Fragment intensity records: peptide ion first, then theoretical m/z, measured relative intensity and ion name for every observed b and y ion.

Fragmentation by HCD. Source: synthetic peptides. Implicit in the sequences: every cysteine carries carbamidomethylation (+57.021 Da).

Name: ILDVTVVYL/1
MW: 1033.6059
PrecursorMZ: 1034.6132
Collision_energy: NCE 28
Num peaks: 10
227.175 113 b2
295.165 183 y2
342.202 619 b3
394.234 56 y3
441.271 394 b4
493.302 42 y4
542.318 591 b5
641.387 999 b6
740.455 436 b7
903.519 113 b8

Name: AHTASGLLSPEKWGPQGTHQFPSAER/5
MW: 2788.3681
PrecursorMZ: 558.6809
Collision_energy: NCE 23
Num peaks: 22
209.103 21 b2
280.145 21 y5(2+)
319.666 21 b7(2+)
376.208 42 b8(2+)
419.725 62 b9(2+)
525.242 62 b6
554.286 21 b16(3+)
559.283 999 y5
565.273 10 y10(2+)
575.953 10 y15(3+)
618.968 21 y16(3+)
638.326 312 b7
651.318 635 y17(3+)
652.662 42 b19(3+)
677.829 10 y12(2+)
680.329 395 y18(3+)
706.352 42 y6
718.024 62 y19(3+)
718.370 83 b14(2+)
751.410 83 b8
799.379 31 y14(2+)
838.442 21 b9

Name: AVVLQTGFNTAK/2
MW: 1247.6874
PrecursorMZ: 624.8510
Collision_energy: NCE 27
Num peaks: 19
147.113 40 y1
171.113 699 b2
218.150 40 y2
270.181 999 b3
319.198 50 y3
383.265 190 b4
433.241 80 y4
433.722 120 y8(2+)
490.264 150 y9(2+)
511.324 50 b5
539.798 140 y10(2+)
580.309 70 y5
589.332 10 y11(2+)
612.372 50 b6
637.330 390 y6
738.378 789 y7
866.437 769 y8
979.521 699 y9
1078.589 330 y10

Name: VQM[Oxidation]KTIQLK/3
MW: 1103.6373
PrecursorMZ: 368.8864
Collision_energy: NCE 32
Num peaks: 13
147.113 999 y1
228.134 120 b2
260.197 509 y2
365.745 70 y6(2+)
375.170 20 b3
388.255 240 y3
423.231 20 b7(2+)
439.262 130 y7(2+)
501.340 310 y4
503.265 10 b4
602.387 480 y5
604.312 20 b5
730.482 240 y6

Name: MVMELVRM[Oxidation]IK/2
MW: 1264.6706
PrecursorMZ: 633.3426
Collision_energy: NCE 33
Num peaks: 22
147.113 382 y1
231.116 987 b2
260.197 210 y2
362.157 111 b3
388.247 37 y6(2+)
407.232 49 y3
430.230 37 b7(2+)
452.768 62 y7(2+)
491.199 136 b4
503.748 37 b8(2+)
518.288 567 y8(2+)
563.333 173 y4
567.822 222 y9(2+)
604.283 62 b5
662.402 234 y5
775.486 284 y6
859.453 99 b7
904.528 382 y7
1006.488 136 b8
1035.569 999 y8
1119.572 86 b9
1134.637 123 y9

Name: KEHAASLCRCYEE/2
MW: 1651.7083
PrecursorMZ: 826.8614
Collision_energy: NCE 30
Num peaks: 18
148.060 50 y1
258.145 70 b2
395.204 250 b3
466.241 190 b4
537.278 160 b5
607.282 60 b10(2+)
688.814 190 b11(2+)
698.293 999 y11(2+)
737.394 70 b7
753.335 470 b12(2+)
756.298 100 y5
762.814 200 y12(2+)
916.329 190 y6
1029.413 80 y7
1116.445 340 y8
1187.482 500 y9
1258.519 370 y10
1395.578 80 y11

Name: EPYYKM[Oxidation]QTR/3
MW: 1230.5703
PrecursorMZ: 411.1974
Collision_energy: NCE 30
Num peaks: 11
175.119 90 y1
276.134 30 y4(2+)
276.167 180 y2
340.181 809 y5(2+)
404.225 340 y3
421.713 999 y6(2+)
503.245 609 y7(2+)
551.261 579 y4
551.771 50 y8(2+)
679.356 290 y5
842.419 60 y6

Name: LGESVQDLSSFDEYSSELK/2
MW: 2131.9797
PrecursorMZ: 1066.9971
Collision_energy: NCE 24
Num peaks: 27
147.113 67 y1
171.113 33 b2
260.197 166 y2
300.155 166 b3
387.187 100 b4
389.239 67 y3
476.271 133 y4
486.256 200 b5
563.304 233 y5
614.314 200 b6
726.367 166 y6
729.341 233 b7
842.425 266 b8
855.409 133 y7
929.457 100 b9
970.436 200 y8
981.944 33 y17(2+)
1016.490 33 b10
1117.505 200 y9
1204.537 500 y10
1278.585 67 b12
1291.569 999 y11
1404.653 333 y12
1519.680 466 y13
1647.738 433 y14
1746.807 67 y15
1833.839 33 y16